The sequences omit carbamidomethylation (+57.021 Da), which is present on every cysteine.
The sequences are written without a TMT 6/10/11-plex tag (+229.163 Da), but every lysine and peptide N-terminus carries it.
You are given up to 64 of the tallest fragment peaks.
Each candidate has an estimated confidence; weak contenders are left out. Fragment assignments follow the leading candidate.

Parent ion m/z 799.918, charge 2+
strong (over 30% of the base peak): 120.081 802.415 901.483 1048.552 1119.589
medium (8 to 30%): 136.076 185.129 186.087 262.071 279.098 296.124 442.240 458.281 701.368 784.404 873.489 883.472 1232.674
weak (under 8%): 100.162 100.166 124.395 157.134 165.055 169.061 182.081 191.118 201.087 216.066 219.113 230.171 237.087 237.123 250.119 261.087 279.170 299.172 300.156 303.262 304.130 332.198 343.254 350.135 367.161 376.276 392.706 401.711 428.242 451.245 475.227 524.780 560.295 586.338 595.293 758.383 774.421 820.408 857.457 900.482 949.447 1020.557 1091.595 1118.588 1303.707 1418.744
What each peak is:
182.081 y1
296.124 y2
367.161 y3
343.254 b1
458.281 b2
586.338 b3
701.368 b4
802.415 b5
901.483 b6
1048.552 b7
1119.589 b8
1232.674 b9
1303.707 b10
279.098 y2-17
350.135 y3-17
784.404 b5-18
883.472 b6-18
774.421 a5
873.489 a6
1020.557 a7
1091.595 a8
157.134 AL-28 internal
185.129 AL internal
186.087 AN internal
191.118 FA-28 internal
219.113 FA internal
299.172 LAN internal
332.198 FAL internal
120.081 F immonium
136.076 Y immonium
230.171 cleaved tag
Peptide call: LDQDTVFALANY
Confidence: confident, 99%
Modifications: only the fixed ones
Formula: C70[13C]4H112N15[15N]O23
Theoretical neutral mass: 1597.8191 Da
Explained intensity: 78%
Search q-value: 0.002
Cleavage: one end was not made by the enzyme

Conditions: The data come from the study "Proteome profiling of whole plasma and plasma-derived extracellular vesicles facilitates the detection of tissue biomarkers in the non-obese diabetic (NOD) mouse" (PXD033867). Material from Mus musculus was analysed. Conditions of this sample: strain: NOD; fraction: HiRIEF fraction 01. Protease for the digest: trypsin. Fragmentation: HCD; instrument: Q Exactive HF.